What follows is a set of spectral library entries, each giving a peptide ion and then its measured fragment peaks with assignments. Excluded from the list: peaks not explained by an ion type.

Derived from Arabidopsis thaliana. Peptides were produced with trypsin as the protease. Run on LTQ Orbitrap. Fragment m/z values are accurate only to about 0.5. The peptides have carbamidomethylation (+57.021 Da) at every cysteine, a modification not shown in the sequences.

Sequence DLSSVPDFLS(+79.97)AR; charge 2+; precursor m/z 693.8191
#1 885.4[1000] y7
#2 484.2[237] b5-H2O
#3 502.1[147] b5
#4 984.5[57] y8
#5 787.4[55] y7-H3PO4
#6 579.8[51] y10++
#7 1071.6[31] y9
#8 1158.5[24] y10
#9 956.5[15] b9-H2O
#10 673.4[14] y5
#11 413.1[10] y3
Match confidence: 0.99

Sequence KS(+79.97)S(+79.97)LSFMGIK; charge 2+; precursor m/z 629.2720
#1 580.3[1000] prec-H3PO4++
#2 682.3[46] y6
#3 620.3[39] prec-H2O++
#4 1031.5[26] y9-H3PO4
#5 941.3[14] b7
Match confidence: 0.95

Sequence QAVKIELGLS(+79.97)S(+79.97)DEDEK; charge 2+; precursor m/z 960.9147
#1 912.2[1000] prec-H3PO4++
#2 1139.3[779] y9
#3 1252.5[610] y10
#4 811.9[478] y13++
#5 1628.6[473] b14-NH3
#6 765.5[448] b7-NH3
#7 1363.4[282] y11-H2O
#8 1494.7[239] y12
#9 935.6[226] b9-NH3
#10 1629.7[205] b14-NH3 13C
#11 520.4[142] y4
#12 1140.4[142] y9 13C
#13 936.5[132] b9-NH3 13C
Match confidence: 0.99

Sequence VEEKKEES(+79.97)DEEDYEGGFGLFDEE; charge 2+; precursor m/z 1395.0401
#1 1346.4[1000] prec-H3PO4++
#2 1208.2[141] b21-H3PO4++
#3 1272.7[84] b22-H3PO4++
#4 1262.5[58] y11
#5 1429.7[58] b12-H3PO4
#6 1721.7[47] b14-H3PO4
#7 970.4[46] y9
#8 1263.5[45] y11 13C
#9 1527.4[39] b12
#10 1690.4[30] b13
#11 1056.4[30] b9-H3PO4
#12 1722.8[25] b14-H3PO4 13C
#13 1199.4[24] b20++
#14 1099.4[22] y10
#15 1635.5[21] y14
#16 1430.6[20] b12-H3PO4 13C
#17 1592.6[18] b13-H3PO4
#18 1314.6[16] b11-H3PO4
#19 1185.4[15] b10-H3PO4
#20 1982.8[14] b17-H3PO4
#21 709.2[14] y6
#22 1636.5[13] y14 13C
#23 1691.4[13] b13 13C
#24 971.4[11] y9 13C
#25 1528.5[11] b12 13C
Match confidence: 0.99

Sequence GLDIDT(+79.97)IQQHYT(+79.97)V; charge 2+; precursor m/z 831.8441
#1 783.0[1000] prec-H3PO4++
#2 724.2[168] b12-H3PO4++
#3 710.4[159] b7-H3PO4
#4 808.3[54] b7
#5 838.5[51] b8-H3PO4
#6 855.3[44] y6
#7 599.4[38] y4
#8 697.8[36] y11-H3PO4++
#9 966.5[33] b9-H3PO4
#10 1364.4[30] b11
#11 1264.5[30] y9
#12 968.4[27] y7
#13 1166.6[27] y9-H3PO4
#14 689.5[24] y10++
#15 1149.4[22] y8
#16 709.4[21] y5-H2O
#17 514.0[21] b5
#18 1201.5[18] b10
Match confidence: 0.85
Runners-up: GLDIDT(+79.97)IQQHY(+79.97)TV, 0.15